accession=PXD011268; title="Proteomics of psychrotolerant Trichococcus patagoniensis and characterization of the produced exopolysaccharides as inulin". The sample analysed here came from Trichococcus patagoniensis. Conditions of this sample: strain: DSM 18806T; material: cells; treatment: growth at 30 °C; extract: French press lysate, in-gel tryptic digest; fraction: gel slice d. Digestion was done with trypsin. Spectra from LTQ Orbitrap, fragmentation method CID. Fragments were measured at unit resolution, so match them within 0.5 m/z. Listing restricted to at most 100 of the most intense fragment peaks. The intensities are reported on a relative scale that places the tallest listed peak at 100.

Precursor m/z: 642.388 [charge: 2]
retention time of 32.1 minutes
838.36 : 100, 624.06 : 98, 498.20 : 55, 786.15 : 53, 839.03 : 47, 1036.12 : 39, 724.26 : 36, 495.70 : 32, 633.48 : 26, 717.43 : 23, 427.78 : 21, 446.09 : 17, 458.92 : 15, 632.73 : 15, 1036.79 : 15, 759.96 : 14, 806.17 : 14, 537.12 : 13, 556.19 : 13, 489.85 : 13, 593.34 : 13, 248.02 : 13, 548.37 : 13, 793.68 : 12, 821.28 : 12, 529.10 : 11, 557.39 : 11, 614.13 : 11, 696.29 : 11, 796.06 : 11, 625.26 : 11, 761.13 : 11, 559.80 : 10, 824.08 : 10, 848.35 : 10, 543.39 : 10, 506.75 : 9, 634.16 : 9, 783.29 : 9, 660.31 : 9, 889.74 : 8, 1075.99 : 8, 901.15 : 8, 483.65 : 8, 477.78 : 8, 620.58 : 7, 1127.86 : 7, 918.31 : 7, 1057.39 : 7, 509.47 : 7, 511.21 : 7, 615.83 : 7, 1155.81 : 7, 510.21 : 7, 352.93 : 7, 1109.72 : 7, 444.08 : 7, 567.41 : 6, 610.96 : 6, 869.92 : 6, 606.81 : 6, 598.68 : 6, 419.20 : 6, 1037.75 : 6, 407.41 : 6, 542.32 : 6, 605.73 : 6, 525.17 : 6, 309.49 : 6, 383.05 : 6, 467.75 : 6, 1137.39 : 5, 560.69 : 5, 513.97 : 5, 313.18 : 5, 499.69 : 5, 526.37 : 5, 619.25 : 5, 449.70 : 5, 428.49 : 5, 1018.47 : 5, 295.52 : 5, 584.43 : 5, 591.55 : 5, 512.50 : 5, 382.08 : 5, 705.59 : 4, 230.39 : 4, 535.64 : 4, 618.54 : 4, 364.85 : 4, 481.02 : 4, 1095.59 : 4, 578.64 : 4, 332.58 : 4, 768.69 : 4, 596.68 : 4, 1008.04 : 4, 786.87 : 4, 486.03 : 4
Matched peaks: 248.02 = y2, 446.09 = y4, 786.15 = y7, 901.15 = y8, 383.05 = b3, 498.20 = b4, 724.26 = b6, 838.36 = b7, 1137.39 = b10, 481.02 = b4-NH3, 593.34 = b5-H2O, 821.28 = b7-NH3, 918.31 = b8-NH3, 1018.47 = b9-H2O, 633.48 = p-H2O++
Best match: RLIDIINPTTK
Conf.: 99%
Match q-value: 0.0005
From protein: Small ribosomal subunit protein uS10 (rpsJ, A0A2T5IPA1)
Neutral mass: 1282.761 Da